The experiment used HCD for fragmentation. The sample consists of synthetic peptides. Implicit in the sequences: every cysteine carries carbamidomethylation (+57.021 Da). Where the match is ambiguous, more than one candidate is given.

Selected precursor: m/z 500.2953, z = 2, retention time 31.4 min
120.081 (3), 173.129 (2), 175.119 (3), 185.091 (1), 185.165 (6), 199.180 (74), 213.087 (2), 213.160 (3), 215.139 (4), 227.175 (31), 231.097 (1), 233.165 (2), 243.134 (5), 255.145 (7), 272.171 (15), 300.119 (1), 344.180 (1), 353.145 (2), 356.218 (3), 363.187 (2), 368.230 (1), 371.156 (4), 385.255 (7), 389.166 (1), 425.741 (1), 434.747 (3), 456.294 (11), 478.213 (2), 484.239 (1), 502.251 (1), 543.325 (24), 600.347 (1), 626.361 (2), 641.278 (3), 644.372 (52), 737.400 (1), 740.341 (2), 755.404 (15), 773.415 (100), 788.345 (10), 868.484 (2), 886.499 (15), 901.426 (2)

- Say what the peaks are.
  y1 = 175.119 | a2 = 199.180 | int ET-H2O = 213.087 | int LE-CO = 215.139 | b2 = 227.175 | int ET = 231.097 | int LE = 243.134 | y2-NH3 = 255.145 | y2 = 272.171 | int LET = 344.180 | b3 = 356.218 | y3-NH3 = 368.230 | y3 = 385.255 | int ETSA = 389.166 | y8-H2O++ = 434.747 | y4 = 456.294 | y5 = 543.325 | y6-H2O = 626.361 | y6 = 644.372 | y7-H2O = 755.404 | y7 = 773.415 | y8-H2O = 868.484 | y8 = 886.499

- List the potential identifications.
  LLETSALPR (confidence 0.99)

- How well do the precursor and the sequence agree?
  From the calculated m/z, 500.2953, an error of 0.0 ppm follows.